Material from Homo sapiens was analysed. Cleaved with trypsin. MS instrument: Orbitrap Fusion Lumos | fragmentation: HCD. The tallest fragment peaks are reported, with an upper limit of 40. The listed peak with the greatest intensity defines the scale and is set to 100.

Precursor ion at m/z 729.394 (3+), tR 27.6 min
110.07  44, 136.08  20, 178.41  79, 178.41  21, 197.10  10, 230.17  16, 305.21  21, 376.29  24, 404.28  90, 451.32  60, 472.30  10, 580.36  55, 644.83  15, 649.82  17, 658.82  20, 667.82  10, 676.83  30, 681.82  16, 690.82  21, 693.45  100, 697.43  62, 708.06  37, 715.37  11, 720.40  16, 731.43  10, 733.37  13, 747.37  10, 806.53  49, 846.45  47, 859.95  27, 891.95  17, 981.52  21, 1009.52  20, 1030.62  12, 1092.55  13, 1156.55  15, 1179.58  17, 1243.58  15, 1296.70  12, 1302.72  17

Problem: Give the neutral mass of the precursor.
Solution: Taking the proton mass 1.00728 off the m/z and then multiplying by 3 gives 2185.160 Da.

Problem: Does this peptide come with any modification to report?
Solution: Yes, a TMTpro tag on the N-terminus, oxidation on M7 and a TMTpro tag on K13.

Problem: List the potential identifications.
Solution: [TMTpro]-VPTEDYM[Oxidation]SHIIEK[TMTpro], probability 99%

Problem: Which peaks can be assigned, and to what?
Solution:
110.07 imm. H
136.08 imm. Y
305.21 whole tag
376.29 a1
404.28 b1
451.32 y1
472.30 y5^2
580.36 y2
681.82 b9-H2O^2
690.82 b9^2
693.45 y3
708.06 prec-CH4SO^3
731.43 b4
747.37 b10^2
806.53 y4
846.45 b5
859.95 y12-CH4SO^2
891.95 y12^2
981.52 a6
1009.52 b6
1030.62 y6
1092.55 b7-CH4SO
1156.55 b7
1179.58 b8-CH4SO
1243.58 b8

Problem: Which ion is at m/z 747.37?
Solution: The peak at m/z 747.37 comes from b10^2, that is, the first 10 residues (VPTEDYMSHI), charge 2+.

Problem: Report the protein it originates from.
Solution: Heparan-sulfate 6-O-sulfotransferase 1 (HS6ST1, O60243), residues 398 to 410.